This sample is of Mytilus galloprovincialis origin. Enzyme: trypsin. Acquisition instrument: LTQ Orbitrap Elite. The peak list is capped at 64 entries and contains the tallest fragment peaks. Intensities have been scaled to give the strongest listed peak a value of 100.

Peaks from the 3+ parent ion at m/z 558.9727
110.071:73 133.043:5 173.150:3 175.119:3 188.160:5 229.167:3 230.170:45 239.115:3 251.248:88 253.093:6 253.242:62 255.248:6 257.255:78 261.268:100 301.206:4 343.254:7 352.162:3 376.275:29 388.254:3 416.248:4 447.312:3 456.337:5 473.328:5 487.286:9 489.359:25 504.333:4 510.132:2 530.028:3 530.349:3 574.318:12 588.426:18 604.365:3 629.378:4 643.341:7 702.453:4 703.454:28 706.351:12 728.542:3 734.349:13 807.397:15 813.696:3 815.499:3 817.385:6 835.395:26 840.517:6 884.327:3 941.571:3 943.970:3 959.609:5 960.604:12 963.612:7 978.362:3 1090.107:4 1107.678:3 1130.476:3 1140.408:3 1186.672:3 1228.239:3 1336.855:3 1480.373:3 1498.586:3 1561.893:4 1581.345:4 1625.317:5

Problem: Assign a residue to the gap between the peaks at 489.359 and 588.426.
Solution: A gap of 99.067 fits valine (V), residue mass 99.068.

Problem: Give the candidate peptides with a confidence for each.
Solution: [TMT6plex]-WASC[Carbamidomethyl]THDVIK[TMT6plex]
Estimated confidence: high, 99%

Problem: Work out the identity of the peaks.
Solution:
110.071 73 imm(H)
133.043 5 imm(C(cam))
173.150 3 ?
175.119 3 ?
188.160 5 ?
229.167 3 ?
230.170 45 whole tag
239.115 3 ?
251.248 88 ?
253.093 6 ?
253.242 62 ?
255.248 6 ?
257.255 78 ?
261.268 100 ?
301.206 4 ?
343.254 7 ?
352.162 3 internal-HDV
376.275 29 y1
388.254 3 a1
416.248 4 b1
447.312 3 ?
456.337 5 ?
473.328 5 ?
487.286 9 b2
489.359 25 y2
504.333 4 ?
510.132 2 ?
530.028 3 ?
530.349 3 ?
574.318 12 b3
588.426 18 y3
604.365 3 ?
629.378 4 ?
643.341 7 ?
702.453 4 ?
703.454 28 y4
706.351 12 a4
728.542 3 ?
734.349 13 b4
807.397 15 a5
813.696 3 ?
815.499 3 ?
817.385 6 b5-H2O
835.395 26 b5
840.517 6 y5
884.327 3 ?
941.571 3 ?
943.970 3 ?
959.609 5 ?
960.604 12 ?
963.612 7 ?
978.362 3 ?
1090.107 4 ?
1107.678 3 ?
1130.476 3 ?
1140.408 3 ?
1186.672 3 ?
1228.239 3 ?
1336.855 3 ?
1480.373 3 ?
1498.586 3 ?
1561.893 4 ?
1581.345 4 ?
1625.317 5 ?

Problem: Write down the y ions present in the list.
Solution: y1, y2, y3, y4 and y5.

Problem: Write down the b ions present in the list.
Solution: b1, b2, b3, b4 and b5.

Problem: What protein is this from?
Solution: Uncharacterized protein (MGAL_10B080421, A0A8B6HF91), residues 158 to 167.